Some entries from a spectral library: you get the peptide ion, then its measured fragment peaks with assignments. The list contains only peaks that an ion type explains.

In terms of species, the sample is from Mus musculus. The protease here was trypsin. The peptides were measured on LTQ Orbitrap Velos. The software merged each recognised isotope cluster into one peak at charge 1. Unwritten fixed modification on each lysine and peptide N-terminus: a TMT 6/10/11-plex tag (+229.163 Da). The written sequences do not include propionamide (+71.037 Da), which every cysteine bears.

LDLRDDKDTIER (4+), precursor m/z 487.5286
175.119:63 y1
230.171:11 whole tag
343.254:11 b1
458.283:763 b2
518.295:42 y4
571.372:14 b3
957.523:13 b6
1220.636:27 y8
1429.813:33 b8
1489.820:938 y10
1772.980:29 b11
1947.096:999 p
Confidence in the match: very strong, 99%

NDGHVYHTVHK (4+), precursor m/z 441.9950
110.072:613 immonium H
230.171:116 whole tag
327.167:479 b4(2+)
376.278:409 y1
376.701:116 b5(2+)
459.243:317 b2
513.340:999 y2
516.266:259 b3
547.828:97 y7-18(2+)
568.286:222 b8-18(2+)
577.292:165 b8(2+)
612.416:95 y3
617.823:154 b9-18(2+)
626.815:107 b9(2+)
1013.583:223 y6
1112.657:360 y7
1306.739:125 y9
Confidence in the match: very strong, 99%

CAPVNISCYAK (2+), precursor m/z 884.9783
197.130:30 PV internal
230.172:610 whole tag
311.174:89 PVN internal
376.226:225 a1
376.280:263 y1
382.212:39 APVN internal
404.221:621 b1
424.261:34 PVNI internal
447.268:228 a2
475.259:543 b2
572.306:31 b3
610.383:163 y3
671.378:115 b4
784.429:188 y4
785.427:342 b5
871.462:450 y5
898.510:182 b6
984.552:71 y6
1098.591:217 y7
1159.593:26 b8
1294.715:514 y9
1365.750:143 y10
1393.697:42 b10
1768.967:999 p
Confidence in the match: very strong, 99%

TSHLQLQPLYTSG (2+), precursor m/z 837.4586
101.072:111 immonium Q
136.077:143 immonium Y
161.094:24 TS-28 internal
163.073:62 y2
183.151:273 PL-28 internal
189.089:58 TS internal
211.146:346 PL internal
214.157:22 LQ-28 internal
230.173:28 whole tag
237.126:68 YT-28 internal
242.152:68 LQ internal
247.111:22 YT-18 internal
264.123:53 y3
265.121:104 YT internal
331.222:21 b1
339.206:45 LQP internal
370.212:26 QLQ internal
374.211:98 PLY internal
409.178:37 y4-18
418.257:59 b2
427.186:18 y4
475.260:48 PLYT internal
510.298:22 b7-18(2+)
510.791:63 b7-17(2+)
527.318:74 a3
555.315:420 b3
567.837:41 b8(2+)
619.314:24 y6-18
624.378:21 b9(2+)
637.330:70 y6
640.401:50 a4
668.400:379 b4
768.463:173 a5
796.461:999 b5
881.549:140 a6
909.545:564 b6
1009.608:154 a7
1037.604:774 b7
Confidence in the match: very strong, 99%